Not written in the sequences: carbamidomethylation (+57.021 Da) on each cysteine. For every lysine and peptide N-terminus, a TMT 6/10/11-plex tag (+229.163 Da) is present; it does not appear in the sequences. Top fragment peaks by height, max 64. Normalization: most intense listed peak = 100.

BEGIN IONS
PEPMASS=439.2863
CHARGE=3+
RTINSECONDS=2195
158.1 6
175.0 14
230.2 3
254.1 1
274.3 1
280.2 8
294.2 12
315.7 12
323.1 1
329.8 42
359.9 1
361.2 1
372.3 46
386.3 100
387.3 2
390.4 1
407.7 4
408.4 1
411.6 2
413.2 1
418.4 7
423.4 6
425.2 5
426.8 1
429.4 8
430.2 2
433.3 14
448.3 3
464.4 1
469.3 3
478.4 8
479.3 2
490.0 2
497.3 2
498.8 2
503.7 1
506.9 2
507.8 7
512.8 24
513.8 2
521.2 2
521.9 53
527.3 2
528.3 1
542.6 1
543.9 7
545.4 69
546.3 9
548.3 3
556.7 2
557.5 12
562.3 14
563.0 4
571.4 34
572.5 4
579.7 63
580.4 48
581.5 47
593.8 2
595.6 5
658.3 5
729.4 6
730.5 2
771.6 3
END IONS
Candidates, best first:
1) KAIPSSVR (confident, 99%)
Modified residues: only the fixed ones; Elemental formula: C53[13C]8H108N14[15N]2O15; Matched intensity: 54%; Bonds covered: 6 of 7; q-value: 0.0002; Protein's organism: Homo sapiens; Residues whose order the peaks leave open: A2-I3
Labelled peaks: [(158.1, "y1-NH3+"), (175.0, "y1+"), (294.2, "b1++"), (329.8, "y6++ or b2++"), (386.3, "b3++"), (433.3, "p-H2O+++"), (448.3, "y4+"), (478.4, "b5++"), (512.8, "b6-H2O++"), (521.9, "b6++"), (545.4, "y5+"), (546.3, "y5+ isotope"), (562.3, "b7-H2O++"), (571.4, "b7++"), (729.4, "y7+"), (730.5, "y7+ isotope"), (771.6, "b3+")]

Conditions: Sample origin: Homo sapiens. Digestion of the proteins employed trypsin. The measurements used Orbitrap Fusion Lumos as the mass spectrometer and CID for fragmentation. MS2 resolution: low (0.5 m/z tolerance).